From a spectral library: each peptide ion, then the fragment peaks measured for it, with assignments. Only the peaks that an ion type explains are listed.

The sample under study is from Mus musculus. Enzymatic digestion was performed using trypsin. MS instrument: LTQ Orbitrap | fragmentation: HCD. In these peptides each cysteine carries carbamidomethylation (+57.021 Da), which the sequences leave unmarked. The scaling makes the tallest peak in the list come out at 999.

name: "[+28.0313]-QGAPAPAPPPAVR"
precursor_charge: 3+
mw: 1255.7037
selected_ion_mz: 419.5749
mass: [707.420, 636.383, 539.332, 453.246, 442.277, 285.157, 270.169, 175.119, 158.093]
h: [37, 124, 134, 188, 127, 53, 44, 999, 179]
label: ["y7", "y6", "y5", "b5", "y4", "b3", "y5^2+", "y1", "y1-17"]
Reliability: fairly high

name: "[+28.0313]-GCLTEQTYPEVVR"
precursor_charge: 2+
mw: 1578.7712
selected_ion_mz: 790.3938
mass: [1494.746, 1334.691, 1221.620, 1120.557, 991.529, 974.504, 863.455, 781.386, 762.413, 599.355, 373.255, 359.172, 326.172, 246.091, 218.095, 175.119, 158.092, 136.075]
h: [553, 209, 397, 265, 425, 151, 238, 127, 316, 286, 131, 339, 247, 820, 619, 999, 195, 214]
label: ["y12", "y11", "y10", "y9", "y8", "y8-17", "y7", "precursor-18^2+", "y6", "y5", "y3", "b3", "internal-PEV", "b2", "a2", "y1", "y1-17", "imm. Y"]
Reliability: fairly high

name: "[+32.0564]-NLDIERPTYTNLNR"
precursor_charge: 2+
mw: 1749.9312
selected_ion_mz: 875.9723
mass: [1587.815, 1576.838, 1474.728, 1359.700, 1246.621, 1117.580, 978.501, 961.481, 960.490, 881.448, 867.460, 866.961, 780.401, 773.447, 688.868, 680.355, 617.339, 567.805, 559.295, 516.289, 499.262, 402.247, 399.234, 375.218, 289.162, 272.136, 229.118, 175.119, 158.092, 136.076, 119.112]
h: [86, 51, 97, 71, 143, 116, 999, 166, 84, 107, 130, 82, 138, 56, 558, 54, 144, 210, 99, 76, 66, 70, 67, 103, 90, 189, 52, 505, 97, 54, 242]
label: ["y13-17", "b13", "y12-17", "y11-17", "y10-17", "b9-17", "y8", "y8-17", "y8-18", "y7", "precursor-17^2+", "precursor-18^2+", "y6", "b6", "y11^2+", "y11-17^2+", "b5", "b9^2+", "b9-17^2+", "y4", "y4-17", "y3", "internal-IER", "b3", "y2", "y2-17", "internal-LD", "y1", "y1-17", "imm. Y", "a1"]
Reliability: fairly high

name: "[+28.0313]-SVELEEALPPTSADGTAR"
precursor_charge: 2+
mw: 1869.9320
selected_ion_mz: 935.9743
mass: [1755.883, 1656.805, 1527.771, 1414.676, 1285.644, 1156.596, 1085.560, 972.475, 955.451, 954.464, 875.422, 778.368, 677.326, 586.311, 569.255, 502.226, 501.223, 457.264, 454.231, 443.214, 404.225, 387.200, 386.213, 372.176, 344.181, 330.128, 312.117, 296.159, 259.092, 243.133, 215.139, 187.144, 175.119]
h: [39, 33, 32, 64, 80, 127, 119, 999, 134, 107, 94, 31, 30, 24, 77, 19, 19, 21, 28, 21, 562, 23, 23, 26, 64, 37, 19, 30, 31, 31, 45, 33, 114]
label: ["y17", "y16", "y15", "y14", "y13", "y12", "y11", "y10", "y10-17", "y10-18", "y9", "y8", "y7", "b5", "internal-PPTSAD", "y5-17", "internal-ELEE", "b4", "internal-PPTSA", "internal-LEEA", "y4", "y4-17", "y4-18", "internal-ELE", "b3", "internal-EEA", "internal-EEA-18", "internal-PPT", "internal-EE", "internal-EL", "b2", "a2", "y1"]
Reliability: fairly high